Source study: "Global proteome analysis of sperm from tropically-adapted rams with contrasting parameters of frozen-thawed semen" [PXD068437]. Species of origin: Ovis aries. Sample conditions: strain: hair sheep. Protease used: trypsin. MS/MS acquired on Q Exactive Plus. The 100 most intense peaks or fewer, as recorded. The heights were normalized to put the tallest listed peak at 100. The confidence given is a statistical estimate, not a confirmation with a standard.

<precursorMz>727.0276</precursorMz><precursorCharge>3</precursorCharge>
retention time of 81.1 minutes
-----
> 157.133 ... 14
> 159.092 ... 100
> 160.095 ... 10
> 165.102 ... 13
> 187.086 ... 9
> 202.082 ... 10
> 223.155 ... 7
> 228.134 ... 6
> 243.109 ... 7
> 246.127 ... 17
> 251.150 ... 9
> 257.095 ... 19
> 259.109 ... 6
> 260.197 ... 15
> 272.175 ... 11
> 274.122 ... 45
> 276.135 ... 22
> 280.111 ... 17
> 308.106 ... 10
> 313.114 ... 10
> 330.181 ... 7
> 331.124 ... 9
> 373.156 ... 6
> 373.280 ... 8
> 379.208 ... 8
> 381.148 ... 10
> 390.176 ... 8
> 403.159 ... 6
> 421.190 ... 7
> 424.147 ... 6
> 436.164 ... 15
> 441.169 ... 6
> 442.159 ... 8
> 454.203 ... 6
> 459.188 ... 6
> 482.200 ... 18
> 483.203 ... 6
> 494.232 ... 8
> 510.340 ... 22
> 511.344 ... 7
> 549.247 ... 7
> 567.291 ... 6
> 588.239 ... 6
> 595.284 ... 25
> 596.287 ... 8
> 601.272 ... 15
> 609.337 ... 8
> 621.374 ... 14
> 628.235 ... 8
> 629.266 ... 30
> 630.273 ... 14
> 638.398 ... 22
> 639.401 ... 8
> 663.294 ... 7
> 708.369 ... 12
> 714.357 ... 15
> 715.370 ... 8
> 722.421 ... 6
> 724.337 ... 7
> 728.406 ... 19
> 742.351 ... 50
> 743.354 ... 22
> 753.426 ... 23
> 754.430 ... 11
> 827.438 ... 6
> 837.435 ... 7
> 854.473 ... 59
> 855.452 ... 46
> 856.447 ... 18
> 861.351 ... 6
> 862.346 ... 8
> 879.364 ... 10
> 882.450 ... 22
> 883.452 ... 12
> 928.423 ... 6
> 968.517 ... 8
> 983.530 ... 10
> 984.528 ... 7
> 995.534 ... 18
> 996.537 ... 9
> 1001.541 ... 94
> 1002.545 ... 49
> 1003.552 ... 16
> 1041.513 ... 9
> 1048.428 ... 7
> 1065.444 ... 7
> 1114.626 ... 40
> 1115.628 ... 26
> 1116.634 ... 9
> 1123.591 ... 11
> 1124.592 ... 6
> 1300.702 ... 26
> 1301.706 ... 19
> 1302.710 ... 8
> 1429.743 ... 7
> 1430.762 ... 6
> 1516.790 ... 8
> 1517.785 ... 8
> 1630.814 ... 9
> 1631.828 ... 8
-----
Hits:
  LC(+57.02)FQNSEWLFTDQHILK: confident
Mass error: +1.9 ppm | Share of listed intensity explained: 63% | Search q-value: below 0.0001
Marked peaks:
- y2, 260.197
- y3, 373.280
- y4, 510.340
- y5, 638.398
- y6, 753.426
- y7, 854.473
- y8, 1001.541
- y9, 1114.626
- y10, 1300.702
- y11, 1429.743
- y11++, 715.370
- y12, 1516.790
- y13, 1630.814
- b2, 274.122
- b3, 421.190
- b4, 549.247
- b5, 663.294
- b7, 879.364
- b8, 1065.444
- y5-NH3, 621.374
- y8-H2O, 983.530
- b7-H2O, 861.351
- b7-NH3, 862.346
- b8-NH3, 1048.428
- a2, 246.127
- int(NS), 202.082
- int(HI-CO), 223.155
- int(QN), 243.109
- int(HI), 251.150
- int(FQ), 276.135
- int(C(+57.02)F-CO), 280.111
- int(C(+57.02)F), 308.106
- int(NSE-H2O), 313.114
- int(NSE), 331.124
- int(QHI), 379.208
- int(DQH), 381.148
- int(FQN), 390.176
- int(SEW), 403.159
- int(C(+57.02)FQ), 436.164
- int(TDQH), 482.200
- int(DQHI), 494.232
- imm. W, 159.092
- imm. W iso1, 160.095
- int(TDQH) iso1, 483.203
- y4 iso1, 511.344
- y5 iso1, 639.401
- y6 iso1, 754.430
- y8-H2O iso1, 984.528
- y8 iso1, 1002.545
- y8 iso2, 1003.552
- y9 iso1, 1115.628
- y9 iso2, 1116.634
- y10 iso1, 1301.706
- y10 iso2, 1302.710
- y12 iso1, 1517.785
- y13 iso1, 1631.828